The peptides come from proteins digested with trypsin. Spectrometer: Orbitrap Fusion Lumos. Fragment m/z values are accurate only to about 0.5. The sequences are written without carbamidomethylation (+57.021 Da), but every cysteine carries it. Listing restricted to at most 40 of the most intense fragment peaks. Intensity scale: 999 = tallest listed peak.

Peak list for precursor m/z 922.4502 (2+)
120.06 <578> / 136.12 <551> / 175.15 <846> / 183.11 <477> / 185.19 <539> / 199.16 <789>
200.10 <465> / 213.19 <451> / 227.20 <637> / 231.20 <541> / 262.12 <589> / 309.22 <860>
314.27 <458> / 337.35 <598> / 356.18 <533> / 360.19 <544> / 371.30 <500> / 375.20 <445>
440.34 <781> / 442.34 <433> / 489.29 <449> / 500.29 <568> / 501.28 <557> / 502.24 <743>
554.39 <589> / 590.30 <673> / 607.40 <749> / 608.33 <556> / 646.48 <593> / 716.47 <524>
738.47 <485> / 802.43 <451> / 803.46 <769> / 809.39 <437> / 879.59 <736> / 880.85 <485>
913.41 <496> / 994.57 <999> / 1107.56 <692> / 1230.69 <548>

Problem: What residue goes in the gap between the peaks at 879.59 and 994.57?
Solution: A residue mass of 115.03, that of aspartate (D), matches the observed gap of 114.98.

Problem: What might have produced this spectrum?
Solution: FTTEEEIDYTIDLVR 99%

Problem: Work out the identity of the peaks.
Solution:
| m/z | ion |
|---|---|
| 994.57 | y8 |
| 175.15 | y1 |
| 440.34 | y7 2+ |
| 502.24 | y4 |
| 879.59 | y7 |
| 1107.56 | y9 |
| 590.30 | b5-H2O |
| 554.39 | y9 2+ |
| 136.12 | imm Y |
| 231.20 | b2-H2O |
| 716.47 | y6 |
| 913.41 | prec-H2O 2+ |

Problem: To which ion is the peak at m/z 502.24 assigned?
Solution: m/z 502.24 is identified as y4, representing the last 4 residues (DLVR), charge 1+.

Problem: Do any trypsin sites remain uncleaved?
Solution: Missed cleavages: none.

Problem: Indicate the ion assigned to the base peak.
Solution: The peak at m/z 994.57 belongs to y8, i.e. the last 8 residues (DYTIDLVR), charge 1+.